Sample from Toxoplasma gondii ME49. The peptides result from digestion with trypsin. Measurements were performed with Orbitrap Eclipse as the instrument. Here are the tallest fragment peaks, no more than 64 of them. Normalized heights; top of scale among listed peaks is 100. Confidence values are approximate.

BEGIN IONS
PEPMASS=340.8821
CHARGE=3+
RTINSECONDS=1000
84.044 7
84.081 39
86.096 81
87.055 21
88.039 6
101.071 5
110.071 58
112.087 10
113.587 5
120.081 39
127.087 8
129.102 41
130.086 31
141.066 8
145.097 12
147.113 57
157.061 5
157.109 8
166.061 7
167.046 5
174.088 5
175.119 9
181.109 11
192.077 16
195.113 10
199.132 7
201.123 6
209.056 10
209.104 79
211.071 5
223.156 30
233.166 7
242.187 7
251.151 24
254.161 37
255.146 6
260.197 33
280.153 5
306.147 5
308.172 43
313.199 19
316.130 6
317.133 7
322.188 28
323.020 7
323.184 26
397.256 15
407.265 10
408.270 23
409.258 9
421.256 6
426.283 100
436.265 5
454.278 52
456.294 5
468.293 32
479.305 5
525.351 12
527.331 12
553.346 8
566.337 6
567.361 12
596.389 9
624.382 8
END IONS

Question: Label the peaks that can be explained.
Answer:
- 84.081: imm K-NH3
- 86.096: imm L/I
- 110.071: imm H
- 112.087: imm R-NH3
- 129.102: y(1)-H2O
- 130.086: y(1)-NH3
- 147.113: y(1)
- 199.132: y(3)²⁺
- 242.187: y(2)-H2O
- 254.161: b(2)
- 260.197: y(2)
- 308.172: internal VAH
- 313.199: a(3)
- 322.188: internal AHI
- 323.184: b(3)-H2O
- 397.256: y(3)
- 421.256: internal LVAH
- 426.283: a(4)
- 436.265: b(4)-H2O
- 454.278: b(4)
- 468.293: y(4)
- 525.351: a(5)
- 553.346: b(5)
- 567.361: y(5)
- 596.389: a(6)
- 624.382: b(6)

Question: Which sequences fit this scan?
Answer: RPSLVAHIK [0.99]

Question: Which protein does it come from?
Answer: Dense granule protein GRA12 (TGME49_275860, S8GJ92), residues 341 to 349.

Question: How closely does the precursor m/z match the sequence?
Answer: The m/z calculates to 340.8819, so the error is +0.5 ppm.

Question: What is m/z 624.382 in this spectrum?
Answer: What appears at m/z 624.382 is b(6), namely the first 6 residues (RPSLVA), charge 1+.

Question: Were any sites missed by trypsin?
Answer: None were missed.